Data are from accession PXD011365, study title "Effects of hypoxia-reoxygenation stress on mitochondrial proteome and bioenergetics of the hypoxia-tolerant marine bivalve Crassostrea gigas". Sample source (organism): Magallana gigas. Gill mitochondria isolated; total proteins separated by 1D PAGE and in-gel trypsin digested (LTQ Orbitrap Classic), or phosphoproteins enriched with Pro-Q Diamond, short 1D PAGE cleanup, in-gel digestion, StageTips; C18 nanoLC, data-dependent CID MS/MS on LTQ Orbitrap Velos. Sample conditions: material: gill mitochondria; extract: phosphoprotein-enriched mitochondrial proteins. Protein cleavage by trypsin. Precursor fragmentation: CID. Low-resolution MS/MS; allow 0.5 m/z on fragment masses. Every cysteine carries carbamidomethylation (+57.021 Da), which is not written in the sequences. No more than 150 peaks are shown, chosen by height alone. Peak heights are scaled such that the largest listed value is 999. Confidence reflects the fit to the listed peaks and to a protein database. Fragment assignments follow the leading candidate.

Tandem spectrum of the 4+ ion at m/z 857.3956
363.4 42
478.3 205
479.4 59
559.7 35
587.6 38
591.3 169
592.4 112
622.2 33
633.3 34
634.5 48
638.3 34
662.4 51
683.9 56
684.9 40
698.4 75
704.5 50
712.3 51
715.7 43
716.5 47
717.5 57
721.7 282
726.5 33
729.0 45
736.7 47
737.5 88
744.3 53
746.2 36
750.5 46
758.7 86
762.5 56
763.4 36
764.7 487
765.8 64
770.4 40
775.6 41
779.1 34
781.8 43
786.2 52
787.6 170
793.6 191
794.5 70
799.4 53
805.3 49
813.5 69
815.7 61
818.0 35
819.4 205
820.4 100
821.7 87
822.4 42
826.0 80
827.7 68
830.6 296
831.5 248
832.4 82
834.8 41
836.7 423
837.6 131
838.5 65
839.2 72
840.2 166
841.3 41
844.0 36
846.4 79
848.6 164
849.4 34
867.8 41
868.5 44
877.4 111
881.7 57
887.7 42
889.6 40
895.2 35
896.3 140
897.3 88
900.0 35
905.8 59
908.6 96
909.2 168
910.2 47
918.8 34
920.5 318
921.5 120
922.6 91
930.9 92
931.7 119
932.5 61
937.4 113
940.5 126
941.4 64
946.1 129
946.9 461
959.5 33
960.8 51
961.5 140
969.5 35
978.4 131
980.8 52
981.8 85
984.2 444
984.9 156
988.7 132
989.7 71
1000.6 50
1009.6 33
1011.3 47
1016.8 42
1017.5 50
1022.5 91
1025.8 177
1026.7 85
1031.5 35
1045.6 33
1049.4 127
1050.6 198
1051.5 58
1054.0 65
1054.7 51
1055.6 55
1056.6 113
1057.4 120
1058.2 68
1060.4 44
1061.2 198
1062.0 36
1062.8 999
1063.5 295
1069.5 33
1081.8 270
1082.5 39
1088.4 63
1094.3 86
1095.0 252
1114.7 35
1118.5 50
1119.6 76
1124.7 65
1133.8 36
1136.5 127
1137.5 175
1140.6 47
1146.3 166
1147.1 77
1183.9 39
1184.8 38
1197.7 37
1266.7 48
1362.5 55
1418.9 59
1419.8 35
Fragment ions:
478.3 → y4
591.3 → y5 +I
704.5 → y6 +I
819.4 → y7 +D
920.5 → y8 +T
1049.4 → y9 +E
1136.5 → y10 +S
1062.8 → y29+++
889.6 → b8
1045.6 → b10 +GV
930.9 → b17++
988.7 → b18++ +D
1081.8 → b20++ +GE
721.7 → b20+++
1146.3 → b21++ +E
764.7 → b21+++
836.7 → b23+++ +SE
984.2 → b27+++
1022.5 → b28+++ +D
1031.5 → y9-H2O
946.1 → y26+++ or b26+++
479.4 → y4 isotope
820.4 → y7 isotope
921.5 → y8 isotope
Rank 1: LQPRPPAEGVQKEDEDADGEESETDIIDDTK (0.99)
Elemental formula: C141H224N38O61
Error: -1.8 ppm
Explained intensity: 34%
Backbone bonds with an ion: 14 of 30
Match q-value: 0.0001